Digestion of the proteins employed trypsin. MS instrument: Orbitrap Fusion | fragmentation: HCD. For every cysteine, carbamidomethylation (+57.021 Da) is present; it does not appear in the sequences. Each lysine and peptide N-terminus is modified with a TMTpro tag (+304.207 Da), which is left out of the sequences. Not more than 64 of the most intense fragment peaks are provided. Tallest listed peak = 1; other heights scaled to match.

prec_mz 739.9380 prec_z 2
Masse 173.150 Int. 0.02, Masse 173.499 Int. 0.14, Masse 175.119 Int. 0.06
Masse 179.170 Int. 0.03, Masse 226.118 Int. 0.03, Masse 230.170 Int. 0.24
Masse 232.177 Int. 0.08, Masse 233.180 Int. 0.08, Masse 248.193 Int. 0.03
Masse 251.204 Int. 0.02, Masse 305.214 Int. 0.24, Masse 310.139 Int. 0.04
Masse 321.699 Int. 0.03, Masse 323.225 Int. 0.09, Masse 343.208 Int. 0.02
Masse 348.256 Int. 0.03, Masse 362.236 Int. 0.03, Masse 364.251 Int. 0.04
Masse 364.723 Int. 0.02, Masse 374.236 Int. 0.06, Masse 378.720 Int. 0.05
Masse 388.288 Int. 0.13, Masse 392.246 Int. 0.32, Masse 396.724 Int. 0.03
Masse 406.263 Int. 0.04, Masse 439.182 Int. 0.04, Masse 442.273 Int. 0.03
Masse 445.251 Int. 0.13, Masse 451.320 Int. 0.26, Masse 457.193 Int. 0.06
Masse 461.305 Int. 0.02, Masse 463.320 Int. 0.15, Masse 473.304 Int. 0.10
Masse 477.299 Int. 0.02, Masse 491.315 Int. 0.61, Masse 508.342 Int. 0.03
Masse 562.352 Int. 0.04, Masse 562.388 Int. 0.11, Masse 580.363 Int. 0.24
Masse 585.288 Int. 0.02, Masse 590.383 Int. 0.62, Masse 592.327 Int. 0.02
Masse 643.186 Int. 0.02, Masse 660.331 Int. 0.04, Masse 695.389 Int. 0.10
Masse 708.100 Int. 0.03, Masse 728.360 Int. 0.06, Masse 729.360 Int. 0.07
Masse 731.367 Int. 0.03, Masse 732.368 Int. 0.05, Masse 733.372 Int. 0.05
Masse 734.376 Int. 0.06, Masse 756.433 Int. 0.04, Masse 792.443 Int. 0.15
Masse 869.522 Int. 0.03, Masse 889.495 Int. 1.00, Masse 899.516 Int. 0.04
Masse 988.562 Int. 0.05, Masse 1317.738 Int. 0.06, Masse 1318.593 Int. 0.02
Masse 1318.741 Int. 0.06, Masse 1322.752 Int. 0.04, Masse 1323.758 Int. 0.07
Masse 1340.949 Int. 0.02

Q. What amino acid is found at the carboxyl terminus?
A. That is lysine (K).

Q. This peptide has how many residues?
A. Length: 8 residues.

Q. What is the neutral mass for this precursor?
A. 1477.861 Da, calculated as (m/z − 1.00728) × 2.

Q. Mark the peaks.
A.
  451.320 y1 +K
  580.363 y2 +E
  695.389 y3 +D
  792.443 y4 +P
  396.724 y4^2+
  889.495 y5 +P
  445.251 y5^2+
  988.562 y6 +V
  392.246 b1 +S
  491.315 b2 +V
  590.383 b3 +V
  899.516 b6 +PPD
  562.352 y2-H2O
  473.304 b2-H2O
  364.251 a1
  463.320 a2
  562.388 a3
  310.139 internal PPD
  439.182 internal PPDE
  305.214 intact tag

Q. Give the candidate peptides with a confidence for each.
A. SVVPPDEK
Reliability: firm
Other contenders: none in contention